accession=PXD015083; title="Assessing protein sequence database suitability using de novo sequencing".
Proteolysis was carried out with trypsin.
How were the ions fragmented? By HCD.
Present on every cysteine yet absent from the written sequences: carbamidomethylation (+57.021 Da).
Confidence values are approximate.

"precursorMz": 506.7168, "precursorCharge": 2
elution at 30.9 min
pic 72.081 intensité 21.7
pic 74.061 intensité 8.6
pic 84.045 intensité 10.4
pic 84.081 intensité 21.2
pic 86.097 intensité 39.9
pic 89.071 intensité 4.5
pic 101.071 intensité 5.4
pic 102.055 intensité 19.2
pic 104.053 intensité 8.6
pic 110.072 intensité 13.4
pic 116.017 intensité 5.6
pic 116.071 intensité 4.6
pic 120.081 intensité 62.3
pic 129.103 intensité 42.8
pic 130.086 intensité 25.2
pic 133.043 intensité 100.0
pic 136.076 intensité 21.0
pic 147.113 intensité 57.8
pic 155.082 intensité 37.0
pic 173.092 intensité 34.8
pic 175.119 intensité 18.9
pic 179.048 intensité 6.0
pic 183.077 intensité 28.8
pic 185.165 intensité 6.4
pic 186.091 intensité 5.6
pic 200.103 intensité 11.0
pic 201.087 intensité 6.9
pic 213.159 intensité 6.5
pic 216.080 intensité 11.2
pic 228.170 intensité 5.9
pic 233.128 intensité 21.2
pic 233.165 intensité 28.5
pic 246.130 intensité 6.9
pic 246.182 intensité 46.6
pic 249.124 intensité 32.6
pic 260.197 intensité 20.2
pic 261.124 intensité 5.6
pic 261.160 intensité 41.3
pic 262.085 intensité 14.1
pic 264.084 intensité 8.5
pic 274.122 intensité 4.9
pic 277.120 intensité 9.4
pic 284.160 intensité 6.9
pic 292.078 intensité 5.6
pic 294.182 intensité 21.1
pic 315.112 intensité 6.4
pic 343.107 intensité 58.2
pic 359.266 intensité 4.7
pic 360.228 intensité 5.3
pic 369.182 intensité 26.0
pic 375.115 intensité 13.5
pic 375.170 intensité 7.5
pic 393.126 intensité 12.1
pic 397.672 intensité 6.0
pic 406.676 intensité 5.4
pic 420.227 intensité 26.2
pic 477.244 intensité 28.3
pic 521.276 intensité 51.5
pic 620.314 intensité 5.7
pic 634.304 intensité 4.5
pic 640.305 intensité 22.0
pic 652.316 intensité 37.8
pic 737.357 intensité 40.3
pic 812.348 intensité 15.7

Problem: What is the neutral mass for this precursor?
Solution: Neutral mass = 2 × (m/z − 1.00728) = 1011.419 Da.

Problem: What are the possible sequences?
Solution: EACMTCLK, 0.99

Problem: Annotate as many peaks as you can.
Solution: [(74.061, "immonium T"), (84.045, "immonium E-18"), (84.081, "immonium K-17"), (86.097, "immonium L/I"), (102.055, "a_1"), (104.053, "immonium M"), (129.103, "y_1-18"), (130.086, "y_1-17"), (133.043, "immonium C(cam)"), (147.113, "y_1"), (173.092, "a_2"), (183.077, "b_2-18"), (201.087, "b_2"), (260.197, "y_2"), (343.107, "b_3-18"), (375.115, "int(CMT-18)"), (375.170, "int(TCL)"), (393.126, "int(CMT)"), (397.672, "y_6-18^2"), (406.676, "y_6^2"), (420.227, "y_3"), (521.276, "y_4"), (634.304, "y_5-18"), (652.316, "y_5"), (812.348, "y_6")]

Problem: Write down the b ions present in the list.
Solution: b2.

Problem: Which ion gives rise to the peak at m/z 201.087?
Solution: That's b_2 at m/z 201.087, in other words the first 2 residues (EA), charge 1+.